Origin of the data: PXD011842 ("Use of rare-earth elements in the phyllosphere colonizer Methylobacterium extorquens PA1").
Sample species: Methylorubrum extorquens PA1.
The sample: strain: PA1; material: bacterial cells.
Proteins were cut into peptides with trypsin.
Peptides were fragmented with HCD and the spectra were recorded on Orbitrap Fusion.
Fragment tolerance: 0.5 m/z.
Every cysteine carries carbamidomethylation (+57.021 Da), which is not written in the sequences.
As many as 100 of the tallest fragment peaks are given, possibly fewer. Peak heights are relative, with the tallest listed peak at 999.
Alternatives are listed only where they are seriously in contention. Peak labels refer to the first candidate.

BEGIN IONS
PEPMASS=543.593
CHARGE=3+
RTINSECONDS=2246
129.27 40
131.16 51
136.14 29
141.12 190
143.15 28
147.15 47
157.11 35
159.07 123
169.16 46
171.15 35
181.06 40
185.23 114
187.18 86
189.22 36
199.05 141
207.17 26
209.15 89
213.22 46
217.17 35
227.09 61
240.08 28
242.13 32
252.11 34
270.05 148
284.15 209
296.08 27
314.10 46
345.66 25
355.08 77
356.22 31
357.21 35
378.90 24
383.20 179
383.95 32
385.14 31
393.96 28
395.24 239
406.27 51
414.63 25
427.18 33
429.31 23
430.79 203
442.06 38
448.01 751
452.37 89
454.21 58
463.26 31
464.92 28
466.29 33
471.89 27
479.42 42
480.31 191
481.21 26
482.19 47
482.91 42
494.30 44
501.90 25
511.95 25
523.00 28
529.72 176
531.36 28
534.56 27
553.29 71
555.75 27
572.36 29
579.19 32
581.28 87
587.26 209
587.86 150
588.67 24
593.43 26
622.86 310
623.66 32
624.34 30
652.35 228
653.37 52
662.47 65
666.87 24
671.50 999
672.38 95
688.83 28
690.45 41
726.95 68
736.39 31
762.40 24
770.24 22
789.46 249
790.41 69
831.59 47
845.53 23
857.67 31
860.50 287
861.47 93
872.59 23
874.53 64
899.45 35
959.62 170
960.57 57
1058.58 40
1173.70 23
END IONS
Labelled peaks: 452.37: y4, 581.28: y5, 652.35: y6, 789.46: y7, 395.24: y7++, 860.50: y8, 430.79: y8++, 959.62: y9, 1058.58: y10, 529.72: y10++, 1173.70: y11, 587.26: y11++, 622.86: y12++, 671.50: y13++, 448.01: y13+++, 159.07: b2, 141.12: b2-H2O, 270.05: b3-H2O, 131.16: a2, 480.31: y9++ or b10-H2O++, 136.14: imm Y, 653.37: y6 M+1, 790.41: y7 M+1, 861.47: y8 M+1, 960.57: y9 M+1
Rank 1: ASEPADVVAHAEYGGR
Confidence in the match: 0.99
Alternative assignments: none in contention
Modified residues: none | Calculated monoisotopic mass: 1627.7590 Da | Explained intensity: 59% | Backbone bonds with an ion: 11 of 15 | Measured neutral mass: 1627.757 Da | Residues whose order the peaks leave open: A1-S2, Y13-R16